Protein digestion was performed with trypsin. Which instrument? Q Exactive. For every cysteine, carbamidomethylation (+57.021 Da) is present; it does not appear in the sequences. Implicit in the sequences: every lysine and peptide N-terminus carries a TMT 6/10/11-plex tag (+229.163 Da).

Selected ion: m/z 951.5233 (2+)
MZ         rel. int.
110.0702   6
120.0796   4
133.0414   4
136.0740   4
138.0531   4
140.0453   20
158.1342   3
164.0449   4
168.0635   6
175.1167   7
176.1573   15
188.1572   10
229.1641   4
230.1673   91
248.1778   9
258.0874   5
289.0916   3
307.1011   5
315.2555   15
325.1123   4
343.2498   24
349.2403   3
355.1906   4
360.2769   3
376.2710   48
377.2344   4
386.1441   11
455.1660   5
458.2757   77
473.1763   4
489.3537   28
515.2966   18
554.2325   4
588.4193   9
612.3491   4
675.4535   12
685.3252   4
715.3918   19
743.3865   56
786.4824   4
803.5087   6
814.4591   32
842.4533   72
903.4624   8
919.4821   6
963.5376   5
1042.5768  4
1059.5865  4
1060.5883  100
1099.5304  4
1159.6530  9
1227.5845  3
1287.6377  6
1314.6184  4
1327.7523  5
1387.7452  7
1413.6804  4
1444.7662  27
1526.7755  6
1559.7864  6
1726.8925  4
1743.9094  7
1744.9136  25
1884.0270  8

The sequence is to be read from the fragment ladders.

The precursor's neutral mass is 1901.032 Da, given m/z 951.5233 and charge 2+.

y ladder from the C-terminus, baseline water + proton = 19.018:
y1 376.2710: +357.2532 = K(+229.16)
y2 489.3537: +113.0827 = L/I
y3 588.4193: +99.0656 = V
y4 675.4535: +87.0342 = S
y5 803.5087: +128.0552 = Q
y6 963.5376: +160.0289 = C(+57.02)
y7 1060.5883: +97.0507 = P
y8 1159.6530: +99.0647 = V
y10 1387.7452: +228.0922 = a gap that could be D + L/I, or E + V, or M + P, or N + N
y11 1444.7662: +57.0210 = G
y12 1559.7864: +115.0202 = D
End of the y ladder to MH+: 342.25 = L/I with the terminal +229.16

b ions in order from the N-terminus, measured from a proton (1.007):
b1 343.2498: +342.2425 = L/I with the terminal +229.16
b2 458.2757: +115.0259 = D
b3 515.2966: +57.0209 = G
b4 612.3491: +97.0525 = P
b5 743.3865: +131.0374 = M
b6 842.4533: +99.0668 = V
b8 1099.5304: +257.0771 = a gap that could be C(+57.02) + P
b9 1227.5845: +128.0541 = Q
b10 1314.6184: +87.0339 = S
b11 1413.6804: +99.0620 = V
b12 1526.7755: +113.0951 = L/I
Remainder from the last b ion to MH+ minus water: 357.25 = K(+229.16)

The peptide matched here is LDGPMVPCQSVLK; its mass is calculated as 1901.052 Da. Telling L from I takes more than these masses.

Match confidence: 90%
Assignments:
| m/z | ion |
|---|---|
| 133.0414 | imm C(cam) |
| 230.1673 | whole tag |
| 258.0874 | internal-PC |
| 289.0916 | internal-CQ |
| 315.2555 | a1 |
| 343.2498 | b1 |
| 376.2710 | y1 |
| 386.1441 | internal-PCQ |
| 458.2757 | b2 |
| 473.1763 | internal-PCQS |
| 489.3537 | y2 |
| 515.2966 | b3 |
| 588.4193 | y3 |
| 612.3491 | b4 |
| 675.4535 | y4 |
| 685.3252 | internal-PCQSVL |
| 715.3918 | a5 |
| 743.3865 | b5 |
| 786.4824 | y5-NH3 |
| 803.5087 | y5 |
| 814.4591 | a6 |
| 842.4533 | b6 |
| 963.5376 | y6 |
| 1042.5768 | y7-H2O |
| 1060.5883 | y7 |
| 1099.5304 | b8 |
| 1159.6530 | y8 |
| 1227.5845 | b9 |
| 1314.6184 | b10 |
| 1387.7452 | y10 |
| 1413.6804 | b11 |
| 1444.7662 | y11 |
| 1526.7755 | b12 |
| 1559.7864 | y12 |